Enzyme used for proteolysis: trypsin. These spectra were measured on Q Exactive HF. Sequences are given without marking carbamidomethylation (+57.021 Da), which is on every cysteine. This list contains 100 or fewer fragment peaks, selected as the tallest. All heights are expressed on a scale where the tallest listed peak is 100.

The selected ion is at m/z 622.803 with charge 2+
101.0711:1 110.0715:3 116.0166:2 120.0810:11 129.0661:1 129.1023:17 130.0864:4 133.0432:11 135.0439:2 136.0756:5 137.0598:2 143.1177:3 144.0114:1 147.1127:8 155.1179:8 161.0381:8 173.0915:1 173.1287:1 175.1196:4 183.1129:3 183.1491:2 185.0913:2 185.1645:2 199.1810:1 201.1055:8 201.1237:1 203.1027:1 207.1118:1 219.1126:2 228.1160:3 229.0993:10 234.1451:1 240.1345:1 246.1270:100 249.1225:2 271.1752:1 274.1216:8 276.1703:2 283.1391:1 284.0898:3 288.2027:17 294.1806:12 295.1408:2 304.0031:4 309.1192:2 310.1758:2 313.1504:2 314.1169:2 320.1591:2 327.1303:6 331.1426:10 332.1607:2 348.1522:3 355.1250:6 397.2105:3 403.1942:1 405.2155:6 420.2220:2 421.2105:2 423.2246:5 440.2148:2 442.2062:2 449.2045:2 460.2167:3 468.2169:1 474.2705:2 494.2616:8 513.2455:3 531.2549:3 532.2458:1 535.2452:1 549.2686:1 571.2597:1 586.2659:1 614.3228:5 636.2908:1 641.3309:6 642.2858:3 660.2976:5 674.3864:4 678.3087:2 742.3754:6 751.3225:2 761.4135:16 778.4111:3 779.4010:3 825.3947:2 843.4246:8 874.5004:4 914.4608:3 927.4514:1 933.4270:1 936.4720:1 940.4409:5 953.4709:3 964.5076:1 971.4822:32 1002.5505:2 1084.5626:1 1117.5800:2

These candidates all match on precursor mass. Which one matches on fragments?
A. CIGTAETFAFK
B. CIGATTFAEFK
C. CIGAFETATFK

The answer is B, CIGATTFAEFK.

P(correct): 99%
Ions assigned: 147.1127 y1, 294.1806 y2, 423.2246 y3, 494.2616 y4, 641.3309 y5, 742.3754 y6, 843.4246 y7, 914.4608 y8, 971.4822 y9, 1084.5626 y10, 274.1216 b2, 331.1426 b3, 129.1023 y1-18, 130.0864 y1-17, 276.1703 y2-18, 405.2155 y3-18, 953.4709 y9-18, 586.2659 b6-18, 133.0432 a1, 246.1270 a2, 101.0711 internal-GA-28, 129.0661 internal-GA, 173.0915 internal-AT, 185.0913 internal-TT-18, 203.1027 internal-TT, 219.1126 internal-FA, 249.1225 internal-TF, 320.1591 internal-TFA, 348.1522 internal-FAE, 421.2105 internal-ATTF, 449.2045 internal-TFAE, 120.0810 F immonium